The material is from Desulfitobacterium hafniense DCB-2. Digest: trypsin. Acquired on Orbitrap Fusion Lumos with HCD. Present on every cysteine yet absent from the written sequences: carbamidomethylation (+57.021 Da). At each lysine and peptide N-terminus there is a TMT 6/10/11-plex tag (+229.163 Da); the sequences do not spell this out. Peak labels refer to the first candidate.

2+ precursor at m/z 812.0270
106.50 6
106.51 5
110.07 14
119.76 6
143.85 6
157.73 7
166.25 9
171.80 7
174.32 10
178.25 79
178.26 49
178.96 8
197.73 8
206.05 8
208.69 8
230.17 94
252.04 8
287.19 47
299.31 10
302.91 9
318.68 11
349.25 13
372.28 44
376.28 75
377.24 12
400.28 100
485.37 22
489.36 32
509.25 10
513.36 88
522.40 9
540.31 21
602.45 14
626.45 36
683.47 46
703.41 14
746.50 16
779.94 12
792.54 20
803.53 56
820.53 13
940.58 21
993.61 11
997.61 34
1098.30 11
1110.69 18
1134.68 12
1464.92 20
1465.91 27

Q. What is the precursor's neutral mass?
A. 1622.039 Da; that is (m/z − 1.00728) times 2.

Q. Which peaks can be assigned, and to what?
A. 376.28 [y1 +K]; 489.36 [y2 +L]; 602.45 [y3 +L]; 746.50 [y5 +GS]; 803.53 [y6 +G]; 940.58 [y7 +H]; 997.61 [y8 +G]; 1110.69 [y9 +I]; 287.19 [b1 +G]; 400.28 [b2 +I]; 513.36 [b3 +I]; 626.45 [b4 +I]; 683.47 [b5 +G]; 820.53 [b6 +H]; 372.28 [a2]; 485.37 [a3]; 792.54 [a6]; 110.07 [imm. H]; 230.17 [whole tag]

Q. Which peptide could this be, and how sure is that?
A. GIIIGHGGSLLK
Match confidence: 0.99